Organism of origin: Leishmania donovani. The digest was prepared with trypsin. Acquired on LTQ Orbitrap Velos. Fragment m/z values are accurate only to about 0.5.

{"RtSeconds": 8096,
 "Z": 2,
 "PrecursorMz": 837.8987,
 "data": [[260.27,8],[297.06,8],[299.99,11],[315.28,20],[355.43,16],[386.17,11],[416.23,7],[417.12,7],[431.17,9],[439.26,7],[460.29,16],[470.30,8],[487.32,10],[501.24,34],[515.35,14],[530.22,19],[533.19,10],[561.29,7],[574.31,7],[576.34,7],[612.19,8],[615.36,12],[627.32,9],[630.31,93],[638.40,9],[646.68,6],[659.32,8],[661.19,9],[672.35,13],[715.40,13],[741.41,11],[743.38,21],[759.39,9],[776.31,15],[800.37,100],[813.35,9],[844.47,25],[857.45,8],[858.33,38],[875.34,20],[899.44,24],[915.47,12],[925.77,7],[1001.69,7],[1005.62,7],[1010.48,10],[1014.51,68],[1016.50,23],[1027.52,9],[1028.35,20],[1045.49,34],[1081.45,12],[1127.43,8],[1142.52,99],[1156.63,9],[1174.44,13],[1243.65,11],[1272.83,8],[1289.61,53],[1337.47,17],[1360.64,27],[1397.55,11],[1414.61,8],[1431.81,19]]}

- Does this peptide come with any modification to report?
  None to report.

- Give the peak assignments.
  501.24 [y3], 630.31 [y4], 743.38 [y5], 800.37 [y6], 899.44 [y7], 1014.51 [y8], 1142.52 [y9], 1289.61 [y10], 1360.64 [y11], 1431.81 [y12], 386.17 [b4], 533.19 [b5], 661.19 [b6], 776.31 [b7], 875.34 [b8], 1045.49 [b10], 1174.44 [b11], 1337.47 [b12], 612.19 [y4-18], 1414.61 [y12-17], 297.06 [b3-18], 857.45 [b8-18], 858.33 [b8-17], 915.47 [b9-17], 1027.52 [b10-18]

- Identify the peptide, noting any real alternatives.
  NEAAFQDVGIEYYR
Confidence: 99%

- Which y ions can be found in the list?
  y3, y4, y5, y6, y7, y8, y9, y10, y11 and y12.

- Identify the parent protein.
  Galactose oxidase, central domain family protein (CGC20_12455, A0A504X9B8), residues 485 to 498 (shared; other genes: 3).

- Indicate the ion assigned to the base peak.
  mz=800.37; ion=y6; description=the last 6 residues (GIEYYR), charge 1+